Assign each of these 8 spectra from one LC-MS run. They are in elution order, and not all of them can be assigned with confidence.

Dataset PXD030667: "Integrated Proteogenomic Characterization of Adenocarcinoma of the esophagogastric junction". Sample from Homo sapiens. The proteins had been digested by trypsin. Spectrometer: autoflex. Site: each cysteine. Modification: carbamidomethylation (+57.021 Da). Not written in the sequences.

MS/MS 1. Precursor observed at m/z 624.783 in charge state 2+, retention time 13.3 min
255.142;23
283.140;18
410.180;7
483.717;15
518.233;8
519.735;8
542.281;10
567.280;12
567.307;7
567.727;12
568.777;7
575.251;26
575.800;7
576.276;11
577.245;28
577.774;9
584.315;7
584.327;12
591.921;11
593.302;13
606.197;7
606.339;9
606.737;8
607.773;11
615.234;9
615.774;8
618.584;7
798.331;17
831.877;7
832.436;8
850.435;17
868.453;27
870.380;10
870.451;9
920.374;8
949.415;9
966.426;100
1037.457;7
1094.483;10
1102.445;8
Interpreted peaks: y7 (798.331); y9 (966.426); y9 2+ (483.717); y10 (1037.457); y11 (1094.483); b4 (283.140); b12 (1102.445); y9-H3PO4 (868.453); y9-NH3 (949.415); a4 (255.142); parent-H3PO4 2+ (575.800); parent-H2O 2+ (615.774)
Peptide call: GPGAPAASS[+79.9663]PTQK
Probability: 80%
Alternative assignments: GPGAPAASSPT[+79.9663]QK, 5%; none of these, 15%
Too few site-determining ions to place the modification firmly.
Source protein: Beta/gamma crystallin domain-containing protein 2 (CRYBG2, Q8N1P7)

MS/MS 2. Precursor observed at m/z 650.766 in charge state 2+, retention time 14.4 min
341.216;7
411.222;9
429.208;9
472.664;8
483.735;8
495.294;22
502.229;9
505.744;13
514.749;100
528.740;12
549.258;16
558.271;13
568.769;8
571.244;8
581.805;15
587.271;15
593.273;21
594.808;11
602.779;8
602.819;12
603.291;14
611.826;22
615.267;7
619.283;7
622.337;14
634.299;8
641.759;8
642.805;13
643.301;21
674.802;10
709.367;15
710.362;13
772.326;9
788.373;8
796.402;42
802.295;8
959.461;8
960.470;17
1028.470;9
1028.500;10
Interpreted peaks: y6 (622.337); y7 (709.367); y8 (796.402); y9 (959.461); y10-H3PO4 (1028.500); y10-H3PO4 2+ (514.749); y11-H3PO4 2+ (558.271); parent-H2O 2+ (641.759)
Peptide call: SSS[+79.9663]YSSSSTTVK
Probability: 70%
Alternative assignments: SS[+79.9663]SYSSSSTTVK, 15%; S[+79.9663]SSYSSSSTTVK, 10%
Too few site-determining ions to place the modification firmly.
Source protein: Proteinase-activated receptor 2 (F2RL1, P55085)
Residues: 383-394

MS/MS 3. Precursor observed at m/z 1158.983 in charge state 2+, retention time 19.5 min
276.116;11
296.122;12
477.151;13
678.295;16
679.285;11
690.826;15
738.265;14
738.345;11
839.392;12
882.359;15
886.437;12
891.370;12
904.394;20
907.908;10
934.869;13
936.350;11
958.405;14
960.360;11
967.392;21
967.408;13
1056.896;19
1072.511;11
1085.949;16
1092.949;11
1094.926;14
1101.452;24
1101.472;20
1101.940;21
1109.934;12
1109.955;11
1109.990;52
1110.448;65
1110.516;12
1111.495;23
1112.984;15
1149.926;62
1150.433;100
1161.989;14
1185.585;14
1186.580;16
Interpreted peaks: y2 (276.116); y18 2+ (1094.926); b7 (886.437); b9 (1072.511); b10 (1185.585); b18 2+ (1085.949); b16-H3PO4 2+ (907.908); parent-H3PO4 2+ (1109.990); b10 M+1 (1186.580)
Peptide call: KLEKEEEEGISQES[+79.9663]SEEEQ
Probability: 35%
Alternative assignments: KLEKEEEEGIS[+79.9663]QESSEEEQ, 30%; KLEKEEEEGISQESS[+79.9663]EEEQ, 25%
Too few site-determining ions to place the modification firmly.
Source protein: High mobility group protein HMG-I/HMG-Y (HMGA1, P17096)
Residues: 89-107

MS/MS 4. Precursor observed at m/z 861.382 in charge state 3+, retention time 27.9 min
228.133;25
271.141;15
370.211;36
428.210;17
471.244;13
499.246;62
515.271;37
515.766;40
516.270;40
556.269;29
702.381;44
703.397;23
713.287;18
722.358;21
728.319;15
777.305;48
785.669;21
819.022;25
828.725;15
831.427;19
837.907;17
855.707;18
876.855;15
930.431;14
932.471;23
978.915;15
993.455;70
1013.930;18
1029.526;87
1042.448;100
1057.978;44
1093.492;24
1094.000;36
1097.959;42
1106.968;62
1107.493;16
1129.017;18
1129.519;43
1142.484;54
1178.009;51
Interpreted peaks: y7 (702.381); y8 (831.427); y9 (932.471); y10 (1029.526); y10 2+ (515.271); y13 2+ (722.358); y18 2+ (1013.930); y19 2+ (1042.448); y20 2+ (1106.968); y21 2+ (1142.484); y22 2+ (1178.009); y22 3+ (785.669); b3 (228.133); b5 (370.211); b6 (499.246); b7 (556.269); b15 2+ (777.305); y19-H3PO4 2+ (993.455); y20-H3PO4 2+ (1057.978); y20-H2O 2+ (1097.959); y21-H3PO4 2+ (1093.492); y22-H3PO4 2+ (1129.017); b15-H3PO4 2+ (728.319); parent-H3PO4 3+ (828.725); parent-NH3 3+ (855.707); y21-H3PO4 2+ M+1 (1094.000); y22-H3PO4 2+ M+1 (1129.519)
Peptide call: GAVAAEGAS[+79.9663]DTEREEPTESQGLAAR
Probability: 70%
Alternative assignments: GAVAAEGASDT[+79.9663]EREEPTESQGLAAR, 15%
Too few site-determining ions to place the modification firmly.
Source protein: PHD and RING finger domain-containing protein 1 (PHRF1, Q9P1Y6)
Residues: 907-931

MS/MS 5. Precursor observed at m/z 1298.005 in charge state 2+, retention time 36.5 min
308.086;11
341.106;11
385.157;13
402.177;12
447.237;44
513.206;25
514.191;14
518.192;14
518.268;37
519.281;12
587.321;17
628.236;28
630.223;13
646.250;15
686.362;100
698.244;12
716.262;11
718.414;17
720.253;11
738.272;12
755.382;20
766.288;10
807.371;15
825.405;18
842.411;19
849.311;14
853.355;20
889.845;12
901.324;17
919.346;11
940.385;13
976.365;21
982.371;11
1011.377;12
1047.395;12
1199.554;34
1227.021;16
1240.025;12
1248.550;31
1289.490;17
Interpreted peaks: y3 (447.237); y4 (518.268); y6 (686.362); y7 (853.355); y8 (940.385); b3 (402.177); b5 (646.250); b8 (919.346); b9 (976.365); b10 (1047.395); y7-H3PO4 (755.382); y8-H3PO4 (842.411); y13-NH3 2+ (766.288); b3-NH3 (385.157); b4-H2O (513.206); b4-NH3 (514.191); b5-H2O (628.236); b6-NH3 (716.262); b8-H2O (901.324); parent-NH3 2+ (1289.490); int CLED (518.192)
Peptide call: QCLEDSDAGASNEYDSS[+79.9663]PAAWNK
Probability: 90%
Calculated mass: 2593.9905 Da
Explained intensity: 62%
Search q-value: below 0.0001
Source protein: ATP-dependent DNA helicase Q1 (RECQL, P46063)
Residues: 48-70
Residues the ladder does not order: Q1-L3, E4-D5, S6-A8, S11-D15, P18-A19, W21-K23

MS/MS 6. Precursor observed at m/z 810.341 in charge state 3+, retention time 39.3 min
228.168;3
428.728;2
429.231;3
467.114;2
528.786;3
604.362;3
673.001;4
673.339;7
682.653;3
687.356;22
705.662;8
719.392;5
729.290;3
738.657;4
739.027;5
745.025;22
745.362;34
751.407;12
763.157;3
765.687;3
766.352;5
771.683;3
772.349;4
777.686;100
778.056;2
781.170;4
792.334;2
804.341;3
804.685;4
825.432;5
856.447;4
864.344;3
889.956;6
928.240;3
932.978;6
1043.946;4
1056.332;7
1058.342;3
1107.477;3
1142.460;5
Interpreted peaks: y6 (604.362); y7 (719.392); y8 (856.447); y8 2+ (428.728); y10 2+ (528.786); y13 2+ (687.356); y14 2+ (751.407); y17 2+ (932.978); b6 (781.170); b7 (928.240); b8 (1056.332); b4-H3PO4 (467.114); b6-H2O (763.157); b15-H3PO4 2+ (864.344); parent-H3PO4 3+ (777.686); parent-H2O 3+ (804.341); parent-NH3 3+ (804.685)
Peptide call: S[+79.9663]ES[+79.9663]TSEFKPGYSLHDTSVAVK
Probability: 50%
Alternative assignments: S[+79.9663]EST[+79.9663]SEFKPGYSLHDTSVAVK, 25%; SES[+79.9663]T[+79.9663]SEFKPGYSLHDTSVAVK, 10%; none of these, 15%
Too few site-determining ions to place the modification firmly.
Source protein: Probable G-protein coupled receptor 34 (GPR34, Q9UPC5)
Residues: 353-373

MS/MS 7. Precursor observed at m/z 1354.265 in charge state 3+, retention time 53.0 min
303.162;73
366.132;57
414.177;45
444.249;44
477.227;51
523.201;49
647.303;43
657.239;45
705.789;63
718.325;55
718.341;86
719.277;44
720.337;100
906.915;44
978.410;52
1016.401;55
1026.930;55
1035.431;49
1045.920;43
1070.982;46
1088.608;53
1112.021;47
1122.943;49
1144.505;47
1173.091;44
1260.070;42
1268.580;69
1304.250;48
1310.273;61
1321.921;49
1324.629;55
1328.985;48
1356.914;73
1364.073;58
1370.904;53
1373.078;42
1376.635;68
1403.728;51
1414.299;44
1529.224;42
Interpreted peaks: y4 (477.227); y7 (718.341); y9 (978.410); y24 2+ (1268.580); y24-NH3 2+ (1260.070)
Peptide call: NQM[+15.9949]GDSNISS[+79.9663]PGLQPSTQLSNLGSTETLEEMPSGSQDK
Probability: 25%
Alternative assignments: NQM[+15.9949]GDSNIS[+79.9663]SPGLQPSTQLSNLGSTETLEEMPSGSQDK, 10%; NQM[+15.9949]GDS[+79.9663]NISSPGLQPSTQLSNLGSTETLEEMPSGSQDK, 5%; none of these, 60%
Too few site-determining ions to place the modification firmly.

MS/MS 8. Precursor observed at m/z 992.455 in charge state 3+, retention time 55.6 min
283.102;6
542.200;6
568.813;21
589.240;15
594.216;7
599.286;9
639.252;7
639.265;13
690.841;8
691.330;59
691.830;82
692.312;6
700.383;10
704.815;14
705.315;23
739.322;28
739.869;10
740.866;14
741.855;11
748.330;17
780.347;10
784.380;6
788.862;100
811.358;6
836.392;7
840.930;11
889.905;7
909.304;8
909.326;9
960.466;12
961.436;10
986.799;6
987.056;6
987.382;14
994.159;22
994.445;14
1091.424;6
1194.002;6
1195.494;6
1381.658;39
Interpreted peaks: y11 2+ (599.286); y13 (1381.658); y13 2+ (691.330); y14 2+ (740.866); y15 2+ (784.380); y16 2+ (840.930); b5 (594.216); b8 (909.326); b8-H3PO4 (811.358); b10-H2O (1091.424); parent-NH3 3+ (986.799); y13 2+ M+1 (691.830)
Peptide call: SLS[+79.9663]PEDAESLSVLSVPSPDTANQEPTPK
Probability: 65%
Alternative assignments: S[+79.9663]LSPEDAESLSVLSVPSPDTANQEPTPK, 20%
Too few site-determining ions to place the modification firmly.
Source protein: Microtubule-associated protein 1A (MAP1A, P78559)
Residues: 1144-1171